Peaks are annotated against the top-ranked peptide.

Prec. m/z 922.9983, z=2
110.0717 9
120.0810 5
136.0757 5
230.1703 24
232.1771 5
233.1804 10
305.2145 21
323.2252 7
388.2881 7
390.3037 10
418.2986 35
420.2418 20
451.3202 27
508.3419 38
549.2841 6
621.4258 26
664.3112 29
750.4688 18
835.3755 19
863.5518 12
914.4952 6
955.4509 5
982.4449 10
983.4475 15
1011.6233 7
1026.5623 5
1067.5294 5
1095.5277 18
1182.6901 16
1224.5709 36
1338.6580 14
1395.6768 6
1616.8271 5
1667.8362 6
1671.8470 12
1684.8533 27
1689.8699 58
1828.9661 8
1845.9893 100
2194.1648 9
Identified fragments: y_1 +K(+304.21) (451.3202); y_2 +G (508.3419); y_3 +L (621.4258); y_4 +E (750.4688); y_5 +L (863.5518); b_1 +(+304.21)-D (420.2418); b_2 +E (549.2841); b_3 +D (664.3112); b_5 +GN (835.3755); b_6 +F (982.4449); b_7 +L (1095.5277); b_8 +E (1224.5709); a_7 (1067.5294); immonium F (120.0810); whole tag (305.2145)
Candidate: (+304.21)-DEDGNFLELGK(+304.21)
Confidence in the match: almost certain
Mods: a TMTpro tag on the N-terminus and a TMTpro tag on K11; Elemental formula: C69[13C]14H131N15[15N]4O27; Theoretical neutral mass: 1843.9813 Da; Error: +0.4 ppm; Matched intensity: 41%; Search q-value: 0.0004; Protein match: Voltage-dependent calcium channel subunit alpha-2/delta-3-like (LOC103059607, A0A9F2RA63); Residues: 22-32; Protein's organism: Python bivittatus; Neutral mass: 1843.982 Da

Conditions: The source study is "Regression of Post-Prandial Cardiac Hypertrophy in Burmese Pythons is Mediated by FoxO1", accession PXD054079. Organism of origin: Python bivittatus. The sample: material: heart ventricle tissue; mixed: pooled feeding timepoints (TMT multiplex). Digested with trypsin. Data acquired on Q Exactive HF-X. Peaks come from MaxQuant's processed lists, in which most multiply charged fragments are given as 1+.